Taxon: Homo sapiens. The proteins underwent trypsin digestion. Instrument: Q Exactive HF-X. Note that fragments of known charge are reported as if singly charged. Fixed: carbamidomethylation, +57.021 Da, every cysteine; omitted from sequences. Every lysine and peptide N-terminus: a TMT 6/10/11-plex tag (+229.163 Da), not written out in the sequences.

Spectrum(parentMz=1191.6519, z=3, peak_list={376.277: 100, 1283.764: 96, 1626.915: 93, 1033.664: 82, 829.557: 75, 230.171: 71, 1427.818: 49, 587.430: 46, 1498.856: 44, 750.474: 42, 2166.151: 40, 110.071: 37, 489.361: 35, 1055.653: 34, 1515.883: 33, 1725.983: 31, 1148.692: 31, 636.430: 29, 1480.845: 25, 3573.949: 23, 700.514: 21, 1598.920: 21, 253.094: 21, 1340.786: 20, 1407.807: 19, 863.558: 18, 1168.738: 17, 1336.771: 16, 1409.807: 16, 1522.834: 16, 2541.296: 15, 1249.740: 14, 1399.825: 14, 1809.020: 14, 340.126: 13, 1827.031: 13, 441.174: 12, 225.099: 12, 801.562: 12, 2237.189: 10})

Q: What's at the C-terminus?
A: K = lysine.

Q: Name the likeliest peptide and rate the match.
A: KIEPELDGSAQVTSHDASTN[Deamidated]GLINFIK - 99%

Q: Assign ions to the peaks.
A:
| m/z | ion |
|---|---|
| 376.28 | y1 |
| 1283.76 | b7 |
| 1626.92 | b11 |
| 1033.66 | y7 |
| 829.56 | b3 |
| 230.17 | cleaved tag |
| 1427.82 | b9 |
| 587.43 | b1 |
| 1498.86 | b10 |
| 750.47 | y4 |
| 2166.15 | b16 |
| 110.07 | immonium H |
| 489.36 | y2 |
| 1055.65 | b5 |
| 1725.98 | b12 |
| 1148.69 | y8 |
| 636.43 | y3 |
| 1480.85 | b10-H2O |
| 700.51 | b2 |
| 1598.92 | a11 |
| 253.09 | int HD |
| 1340.79 | b8 |
| 1407.81 | y11 |
| 863.56 | y5 |
| 1168.74 | b6 |
| 1336.77 | y10 |
| 1409.81 | b9-H2O |
| 1522.83 | y12 |
| 1249.74 | y9 |
| 1399.83 | a9 |
| 1809.02 | b13-H2O |
| 340.13 | int SHD |
| 1827.03 | b13 |
| 441.17 | int TSHD |
| 225.10 | int SH |
| 801.56 | a3 |
| 2237.19 | b17 |

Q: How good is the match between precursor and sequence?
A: With a calculated m/z of 1191.6520, the error comes to -0.1 ppm.

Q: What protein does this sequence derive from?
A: Glucose-6-phosphate isomerase (GPI, P06744), residues 524 to 550.